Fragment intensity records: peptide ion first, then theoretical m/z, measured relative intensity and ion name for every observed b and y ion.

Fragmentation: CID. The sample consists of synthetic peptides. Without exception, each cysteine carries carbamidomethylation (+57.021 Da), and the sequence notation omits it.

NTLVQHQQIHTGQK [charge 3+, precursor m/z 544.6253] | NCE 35
708.889  100 "y12^2+", 652.347  69 "y11^2+", 538.783  57 "y9^2+", 602.813  15 "y10^2+", 216.098  7 "b2"
759.413  7 "y13^2+", 743.381  6 "b13^2+", 329.182  6 "b3", 570.299  5 "y5", 411.217  4 "b7^2+"
470.254  4 "y8^2+", 433.241  3 "y4", 683.383  3 "y6", 428.250  3 "b4", 811.442  2 "y7"
285.653  2 "y5^2+", 600.318  2 "b10^2+", 475.246  1 "b8^2+", 332.193  1 "y3", 531.788  1 "b9^2+"
693.368  1 "b6", 650.841  1 "b11^2+", 217.124  1 "y4^2+", 679.352  1 "b12^2+", 342.195  1 "y6^2+"
939.501  1 "y8", 556.309  1 "b5", 406.225  1 "y7^2+", 821.426  1 "b7", 1076.560  1 "y9"
949.485  1 "b8", 275.171  1 "y2", 1062.569  1 "b9"

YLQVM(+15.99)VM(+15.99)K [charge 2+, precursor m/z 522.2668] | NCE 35
767.379  100 "y6", 639.320  50 "y5", 277.155  31 "b2", 405.213  20 "b3", 540.252  19 "y4"
384.193  19 "y6^2+", 897.421  14 "b7", 750.385  11 "b6", 504.282  9 "b4", 440.735  8 "y7^2+"
393.217  7 "y3", 294.148  6 "y2", 651.317  6 "b5", 880.463  3 "y7", 270.630  1 "y4^2+"
147.113  1 "y1"

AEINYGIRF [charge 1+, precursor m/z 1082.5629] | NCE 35
882.483  100 "y7", 917.484  24 "b8", 655.356  7 "y5", 591.277  4 "b5", 761.383  3 "b7"
648.299  2 "b6", 769.399  2 "y6", 492.293  2 "y4", 1011.526  1 "y8", 428.214  1 "b4"
435.271  1 "y3", 314.171  1 "b3", 322.187  1 "y2"

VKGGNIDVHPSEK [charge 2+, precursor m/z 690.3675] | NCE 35
920.495  100 "b9", 460.240  95 "y4", 1152.564  82 "y11", 1233.622  42 "b12", 576.786  38 "y11^2+"
597.299  36 "y5", 640.833  35 "y12^2+", 617.315  35 "b12^2+", 811.394  30 "y7", 783.436  27 "b8"
1104.580  24 "b11", 684.367  20 "b7", 276.155  20 "y2", 696.367  19 "y6", 552.793  15 "b11^2+"
569.341  14 "b6", 342.214  11 "b4", 924.479  11 "y8", 228.171  10 "b2", 363.187  9 "y3"
1038.521  8 "y9", 1095.543  6 "y10", 456.257  5 "b5", 548.275  4 "y10^2+", 1017.548  4 "b10"
406.201  4 "y7^2+", 509.277  2 "b10^2+", 519.764  2 "y9^2+", 285.174  1 "b6^2+", 285.192  1 "b3"
392.222  1 "b8^2+", 1280.659  1 "y12"

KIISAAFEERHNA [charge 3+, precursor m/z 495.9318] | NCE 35
451.709  100 "y7^2+", 622.805  45 "y11^2+", 641.849  18 "b11^2+", 566.263  18 "y10^2+", 626.300  12 "y5"
584.377  8 "b6", 513.340  6 "b5", 755.343  4 "y6", 522.747  4 "y9^2+", 442.302  4 "b4"
313.654  3 "y5^2+", 204.098  3 "y2", 902.411  3 "y7", 341.157  3 "y3", 249.133  2 "y4^2+"
378.175  2 "y6^2+", 573.319  2 "b10^2+", 355.270  2 "b3", 487.228  2 "y8^2+", 860.488  2 "b8"
430.747  2 "b8^2+", 242.186  2 "b2", 731.445  1 "b7", 973.449  1 "y8", 1131.518  1 "y10"
497.258  1 "y4", 989.530  1 "b9", 1044.486  1 "y9", 171.082  1 "y3^2+", 257.173  1 "b5^2+"
292.692  1 "b6^2+", 1145.631  1 "b10", 495.269  1 "b9^2+", 178.139  1 "b3^2+"

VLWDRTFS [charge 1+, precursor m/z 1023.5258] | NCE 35
510.267  100 "y4", 918.483  54 "b7", 670.367  46 "b5", 771.415  14 "b6", 811.373  9 "y6"
625.294  8 "y5", 514.266  6 "b4", 924.457  4 "y7", 399.239  3 "b3", 354.166  3 "y3"